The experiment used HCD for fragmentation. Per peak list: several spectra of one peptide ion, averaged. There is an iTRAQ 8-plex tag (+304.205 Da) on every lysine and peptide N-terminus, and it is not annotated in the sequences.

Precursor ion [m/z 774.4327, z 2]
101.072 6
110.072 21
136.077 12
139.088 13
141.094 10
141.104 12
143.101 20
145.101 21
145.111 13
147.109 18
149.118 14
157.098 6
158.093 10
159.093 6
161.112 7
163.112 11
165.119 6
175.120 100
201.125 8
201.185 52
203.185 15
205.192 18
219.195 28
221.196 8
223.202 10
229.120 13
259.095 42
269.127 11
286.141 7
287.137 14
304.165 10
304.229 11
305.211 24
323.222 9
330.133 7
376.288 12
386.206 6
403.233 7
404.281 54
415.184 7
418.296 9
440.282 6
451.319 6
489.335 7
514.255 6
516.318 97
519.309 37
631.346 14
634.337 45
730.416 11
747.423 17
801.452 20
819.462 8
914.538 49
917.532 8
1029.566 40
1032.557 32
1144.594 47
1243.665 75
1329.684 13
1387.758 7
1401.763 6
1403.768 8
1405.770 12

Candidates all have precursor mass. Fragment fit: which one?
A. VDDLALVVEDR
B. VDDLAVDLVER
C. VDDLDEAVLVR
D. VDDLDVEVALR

Choose B, VDDLAVDLVER. For the b and y ions, the match counts are 10 for A, 16 for B, 9 for C and 9 for D.

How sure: very high, 99%
Labelled peaks: 158.093 (y1-NH3) | 175.120 (y1) | 201.125 (int. DL-CO) | 229.120 (int. DL) | 286.141 (int. AVD) | 287.137 (y2-NH3) | 304.165 (y2) | 305.211 (whole tag) | 376.288 (a1) | 386.206 (y3-NH3) | 403.233 (y3) | 404.281 (b1) | 415.184 (int. DDLA) | 516.318 (y4) | 519.309 (b2) | 631.346 (y5) | 634.337 (b3) | 730.416 (y6) | 747.423 (b4) | 801.452 (y7) | 914.538 (y8) | 917.532 (b6) | 1029.566 (y9) | 1032.557 (b7) | 1144.594 (y10)